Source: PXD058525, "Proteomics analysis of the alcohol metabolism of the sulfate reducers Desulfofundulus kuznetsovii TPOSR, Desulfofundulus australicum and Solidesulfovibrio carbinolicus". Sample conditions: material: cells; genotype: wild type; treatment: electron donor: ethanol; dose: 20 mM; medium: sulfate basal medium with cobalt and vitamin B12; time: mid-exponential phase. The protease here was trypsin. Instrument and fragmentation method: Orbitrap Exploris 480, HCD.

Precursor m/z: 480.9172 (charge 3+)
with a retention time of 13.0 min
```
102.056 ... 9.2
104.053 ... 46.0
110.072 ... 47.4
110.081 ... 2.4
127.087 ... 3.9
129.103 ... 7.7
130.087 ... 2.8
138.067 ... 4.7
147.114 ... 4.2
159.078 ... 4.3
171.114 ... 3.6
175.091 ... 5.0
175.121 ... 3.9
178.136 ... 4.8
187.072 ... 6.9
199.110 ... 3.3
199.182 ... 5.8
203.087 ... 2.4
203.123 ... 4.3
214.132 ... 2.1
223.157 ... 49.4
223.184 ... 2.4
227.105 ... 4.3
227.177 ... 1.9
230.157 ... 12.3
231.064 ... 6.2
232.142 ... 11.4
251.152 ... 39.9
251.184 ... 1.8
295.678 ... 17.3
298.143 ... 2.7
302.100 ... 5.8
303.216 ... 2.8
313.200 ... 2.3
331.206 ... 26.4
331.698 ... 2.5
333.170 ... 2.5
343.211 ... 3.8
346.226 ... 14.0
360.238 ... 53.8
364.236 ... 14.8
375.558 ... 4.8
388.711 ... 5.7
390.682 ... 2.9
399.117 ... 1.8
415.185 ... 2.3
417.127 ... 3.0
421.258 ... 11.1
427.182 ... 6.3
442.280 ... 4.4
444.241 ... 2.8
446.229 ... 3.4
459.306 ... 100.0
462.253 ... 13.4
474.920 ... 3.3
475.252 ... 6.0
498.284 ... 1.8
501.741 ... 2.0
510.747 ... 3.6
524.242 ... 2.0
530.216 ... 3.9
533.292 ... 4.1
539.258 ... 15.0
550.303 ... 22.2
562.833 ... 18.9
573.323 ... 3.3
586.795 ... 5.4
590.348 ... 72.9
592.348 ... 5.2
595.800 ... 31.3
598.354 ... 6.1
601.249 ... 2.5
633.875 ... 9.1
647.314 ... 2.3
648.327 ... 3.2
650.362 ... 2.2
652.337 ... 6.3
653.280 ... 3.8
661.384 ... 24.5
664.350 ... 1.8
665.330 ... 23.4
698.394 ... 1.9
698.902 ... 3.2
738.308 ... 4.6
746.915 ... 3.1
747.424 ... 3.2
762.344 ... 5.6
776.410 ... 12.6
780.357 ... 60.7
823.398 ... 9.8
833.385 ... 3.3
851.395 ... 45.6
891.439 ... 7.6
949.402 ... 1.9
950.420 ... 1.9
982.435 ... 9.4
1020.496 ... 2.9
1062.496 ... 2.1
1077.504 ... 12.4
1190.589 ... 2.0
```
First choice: HILGEDDAMVGRK, high, 99%
Modified residues: none; Chemical formula: C60H101N19O20S; Calculated mass: 1439.7191 Da; Share of listed intensity explained: 81%; Bond coverage: 12 of 12; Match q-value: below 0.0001; Protein match: Triosephosphate isomerase (tpiA, A0A4P6HK28); Observed mass: 1439.730 Da; Order taken from the database: none
Peak assignments: Imm-E at 102.056 | Imm-M at 104.053 | Imm-H at 110.072 | y1-H2O at 129.103 | y1-NH3 at 130.087 | y1 at 147.114 | internal GE-CO at 159.078 | internal LG at 171.114 | internal AM-CO at 175.091 | internal GE at 187.072 | internal IL-CO at 199.182 | internal AM at 203.087 | internal GR at 214.132 | a2 at 223.157 | internal IL at 227.177 | y4^2+ at 230.157 | internal DD at 231.064 | b2 at 251.152 | y5^2+ at 295.678 | internal GED at 302.100 | y2 at 303.216 | internal VGR at 313.200 | b6^2+ at 333.170 | y3-NH3 at 343.211 | b3-H2O at 346.226 | y3 at 360.238 | b3 at 364.236 | y7^2+ at 388.711 | b7^2+ at 390.682 | internal LGED at 415.185 | internal GEDD at 417.127 | b4 at 421.258 | y4-NH3 at 442.280 | internal MVGR at 444.241 | y8^2+ at 446.229 | y4 at 459.306 | y9-H2O^2+ at 501.741 | y9^2+ at 510.747 | y10^2+ at 539.258 | b5 at 550.303 | y5-NH3 at 573.323 | y11-H2O^2+ at 586.795 | y5 at 590.348 | y11^2+ at 595.800 | b6-H2O at 647.314 | y12^2+ at 652.337 | y6 at 661.384 | b6 at 665.330 | b7-H2O at 762.344 | y7 at 776.410 | b7 at 780.357 | a8 at 823.398 | b8-H2O at 833.385 | b8 at 851.395 | y8 at 891.439 | b9 at 982.435 | y10 at 1077.504 | y11 at 1190.589